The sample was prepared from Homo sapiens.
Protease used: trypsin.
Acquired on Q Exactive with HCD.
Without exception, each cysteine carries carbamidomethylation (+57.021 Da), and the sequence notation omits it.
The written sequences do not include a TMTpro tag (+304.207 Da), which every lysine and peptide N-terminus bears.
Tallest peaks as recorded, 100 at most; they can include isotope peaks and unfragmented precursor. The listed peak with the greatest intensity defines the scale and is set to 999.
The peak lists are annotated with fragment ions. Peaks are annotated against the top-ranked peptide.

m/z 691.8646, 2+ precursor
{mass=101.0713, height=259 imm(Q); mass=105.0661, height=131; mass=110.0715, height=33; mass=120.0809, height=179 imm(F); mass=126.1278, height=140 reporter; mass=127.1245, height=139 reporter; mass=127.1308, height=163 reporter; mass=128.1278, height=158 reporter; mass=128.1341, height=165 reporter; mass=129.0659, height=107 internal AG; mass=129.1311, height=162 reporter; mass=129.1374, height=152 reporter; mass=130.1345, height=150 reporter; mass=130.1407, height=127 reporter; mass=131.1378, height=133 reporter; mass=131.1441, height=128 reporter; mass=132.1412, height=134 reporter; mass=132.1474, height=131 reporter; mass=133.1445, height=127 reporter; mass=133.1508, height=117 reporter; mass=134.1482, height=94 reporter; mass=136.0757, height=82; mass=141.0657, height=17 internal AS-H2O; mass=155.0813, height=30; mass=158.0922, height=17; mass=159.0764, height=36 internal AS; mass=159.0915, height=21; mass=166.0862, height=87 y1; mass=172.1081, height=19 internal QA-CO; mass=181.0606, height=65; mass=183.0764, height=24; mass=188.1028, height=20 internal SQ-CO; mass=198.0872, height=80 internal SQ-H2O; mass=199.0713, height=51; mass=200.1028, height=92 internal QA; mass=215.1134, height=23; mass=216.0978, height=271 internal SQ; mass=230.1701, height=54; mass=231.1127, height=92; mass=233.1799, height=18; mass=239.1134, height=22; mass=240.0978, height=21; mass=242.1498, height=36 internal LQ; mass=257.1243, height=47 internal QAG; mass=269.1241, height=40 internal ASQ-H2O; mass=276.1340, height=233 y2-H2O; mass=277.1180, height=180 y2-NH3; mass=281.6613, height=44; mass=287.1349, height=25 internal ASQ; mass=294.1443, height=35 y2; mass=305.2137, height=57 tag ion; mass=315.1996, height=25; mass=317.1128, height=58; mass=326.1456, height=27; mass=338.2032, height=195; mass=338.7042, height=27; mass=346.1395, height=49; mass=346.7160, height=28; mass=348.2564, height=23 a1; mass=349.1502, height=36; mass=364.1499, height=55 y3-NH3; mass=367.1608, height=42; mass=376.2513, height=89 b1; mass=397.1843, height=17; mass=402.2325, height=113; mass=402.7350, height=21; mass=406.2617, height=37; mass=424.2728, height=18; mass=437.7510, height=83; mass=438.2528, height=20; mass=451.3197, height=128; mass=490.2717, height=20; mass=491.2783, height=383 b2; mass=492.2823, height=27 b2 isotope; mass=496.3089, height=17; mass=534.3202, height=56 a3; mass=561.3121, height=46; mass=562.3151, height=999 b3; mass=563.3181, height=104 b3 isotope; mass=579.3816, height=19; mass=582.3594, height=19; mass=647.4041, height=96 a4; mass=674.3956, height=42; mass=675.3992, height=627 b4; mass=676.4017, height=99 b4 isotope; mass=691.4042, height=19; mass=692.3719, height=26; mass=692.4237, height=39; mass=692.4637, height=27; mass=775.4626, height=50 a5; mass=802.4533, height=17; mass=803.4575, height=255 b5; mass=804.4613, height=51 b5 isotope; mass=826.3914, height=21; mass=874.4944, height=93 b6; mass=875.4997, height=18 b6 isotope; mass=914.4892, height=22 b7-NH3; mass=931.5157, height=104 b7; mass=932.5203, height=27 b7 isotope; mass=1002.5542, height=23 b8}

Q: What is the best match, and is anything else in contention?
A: ADALQAGASQF
Assignment confidence: secure, 99%
Alternative assignments: none found

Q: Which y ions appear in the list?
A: y1 and y2.